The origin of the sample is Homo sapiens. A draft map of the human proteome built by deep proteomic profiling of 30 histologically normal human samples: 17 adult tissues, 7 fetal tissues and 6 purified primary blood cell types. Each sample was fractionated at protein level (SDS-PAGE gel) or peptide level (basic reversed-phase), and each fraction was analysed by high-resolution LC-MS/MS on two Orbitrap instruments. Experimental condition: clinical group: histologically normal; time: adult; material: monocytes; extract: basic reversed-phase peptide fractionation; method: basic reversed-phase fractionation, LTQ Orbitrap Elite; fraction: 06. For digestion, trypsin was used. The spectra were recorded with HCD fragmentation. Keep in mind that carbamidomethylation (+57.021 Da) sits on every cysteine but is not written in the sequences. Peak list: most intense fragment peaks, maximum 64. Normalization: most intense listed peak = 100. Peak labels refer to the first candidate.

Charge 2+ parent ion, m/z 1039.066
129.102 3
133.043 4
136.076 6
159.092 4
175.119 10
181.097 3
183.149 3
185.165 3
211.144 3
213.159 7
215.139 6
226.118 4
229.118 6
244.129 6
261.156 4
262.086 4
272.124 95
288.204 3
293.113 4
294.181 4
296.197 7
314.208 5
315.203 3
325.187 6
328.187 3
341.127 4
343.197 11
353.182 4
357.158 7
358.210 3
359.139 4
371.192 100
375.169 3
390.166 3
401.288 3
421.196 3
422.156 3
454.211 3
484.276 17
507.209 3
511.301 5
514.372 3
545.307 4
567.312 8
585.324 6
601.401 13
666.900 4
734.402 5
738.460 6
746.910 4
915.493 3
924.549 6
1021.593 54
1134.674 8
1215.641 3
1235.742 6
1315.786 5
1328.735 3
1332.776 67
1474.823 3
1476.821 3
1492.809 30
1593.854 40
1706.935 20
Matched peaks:
  175.12 y1 +R
  288.20 y2 +L
  401.29 y3 +I
  514.37 y4 +L
  601.40 y5 +S
  738.46 y6 +H
  924.55 y7 +W
  1021.59 y8 +P
  511.30 y8^2
  1134.67 y9 +L
  1332.78 y11 +PT
  666.90 y11^2
  1492.81 y12 +C
  746.91 y12^2
  1593.85 y13 +T
  1706.94 y14 +L
  272.12 b2 +[+43.0058]-DL
  371.19 b3 +V
  484.28 b4 +L
  585.32 b5 +T
  353.18 b3-H2O
  567.31 b5-H2O
  244.13 a2
  343.20 a3
  183.15 internal LP-CO
  185.17 internal LV-CO
  211.14 internal LP
  213.16 internal LV
  215.14 internal LT
  262.09 internal TC
  296.20 internal VLT-H2O
  314.21 internal VLT
  341.13 internal TCP-H2O
  357.16 internal LTC-H2O
  359.14 internal TCP
  375.17 internal LTC
  421.20 internal PWH
  734.40 internal PWHSLI
  133.04 imm. C(cam)
  159.09 imm. W
Candidate peptides:
1) [+43.0058]-DLVLTCPTLPWHSLILR - 99%
Formula: C95H153N25O25S
Monoisotopic mass: 2076.1190 Da
Matched intensity: 87%
Bonds covered: 14 of 16
Protein: Protein THEMIS2 (THEMIS2, Q5TEJ8)
Location: 189-205
Taxon: Homo sapiens
Measured neutral mass: 2076.117 Da
Stretches of unproven order: D1-L2, P7-T8